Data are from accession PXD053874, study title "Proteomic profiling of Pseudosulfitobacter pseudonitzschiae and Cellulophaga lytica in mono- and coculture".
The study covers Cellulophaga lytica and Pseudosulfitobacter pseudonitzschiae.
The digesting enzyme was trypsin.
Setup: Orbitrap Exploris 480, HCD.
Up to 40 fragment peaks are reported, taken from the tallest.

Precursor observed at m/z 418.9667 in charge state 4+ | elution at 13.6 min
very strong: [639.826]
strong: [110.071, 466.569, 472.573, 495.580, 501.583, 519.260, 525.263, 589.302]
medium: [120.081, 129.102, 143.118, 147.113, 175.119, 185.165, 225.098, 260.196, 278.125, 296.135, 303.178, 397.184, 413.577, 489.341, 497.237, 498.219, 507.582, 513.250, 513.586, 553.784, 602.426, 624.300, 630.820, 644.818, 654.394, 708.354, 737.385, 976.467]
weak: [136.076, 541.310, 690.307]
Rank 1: VASHTAIFREEEQR, probability 0.99
Intensity explained: 62%
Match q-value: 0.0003
From protein: Small ribosomal subunit protein bS1 (Celly_0178, F0RGI8)
Species: Cellulophaga lytica
Termini: one end was not made by the enzyme
Stretches of unproven order: F8-R9
Explained peaks: 175.119: y1 | 303.178: y2 | 690.307: y5 | 497.237: y7 2+ | 553.784: y8 2+ | 589.302: y9 2+ | 639.826: y10 2+ | 708.354: y11 2+ | 472.573: y11 3+ | 501.583: y12 3+ | 525.263: y13 3+ | 630.820: y10-H2O 2+ | 143.118: a2 | 225.098: internal SH | 278.125: internal ASH-H2O | 296.135: internal ASH | 397.184: internal ASHT | 110.071: imm H | 120.081: imm F